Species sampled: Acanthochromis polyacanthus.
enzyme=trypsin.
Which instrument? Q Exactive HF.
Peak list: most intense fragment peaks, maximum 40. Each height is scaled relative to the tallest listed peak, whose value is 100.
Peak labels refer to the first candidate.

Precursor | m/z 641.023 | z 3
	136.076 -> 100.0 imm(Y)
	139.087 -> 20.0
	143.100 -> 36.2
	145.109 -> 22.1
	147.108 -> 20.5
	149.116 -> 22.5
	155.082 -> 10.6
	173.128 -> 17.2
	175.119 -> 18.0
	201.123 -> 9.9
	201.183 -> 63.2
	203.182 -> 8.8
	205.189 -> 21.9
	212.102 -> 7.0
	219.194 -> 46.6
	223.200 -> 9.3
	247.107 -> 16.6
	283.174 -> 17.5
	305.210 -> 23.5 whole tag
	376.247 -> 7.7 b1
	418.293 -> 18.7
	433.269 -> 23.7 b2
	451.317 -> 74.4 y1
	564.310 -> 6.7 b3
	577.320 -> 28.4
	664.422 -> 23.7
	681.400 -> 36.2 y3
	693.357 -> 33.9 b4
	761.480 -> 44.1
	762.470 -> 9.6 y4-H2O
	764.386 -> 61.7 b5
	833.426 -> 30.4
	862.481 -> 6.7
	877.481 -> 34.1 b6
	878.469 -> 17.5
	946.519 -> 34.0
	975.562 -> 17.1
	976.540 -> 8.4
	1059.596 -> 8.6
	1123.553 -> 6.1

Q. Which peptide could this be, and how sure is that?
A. [+304.2054]-AGMEALYTVTEK[+304.2054]
Est. probability: 0.99

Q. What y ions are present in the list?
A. y1 and y3.

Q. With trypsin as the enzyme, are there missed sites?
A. The peptide contains none.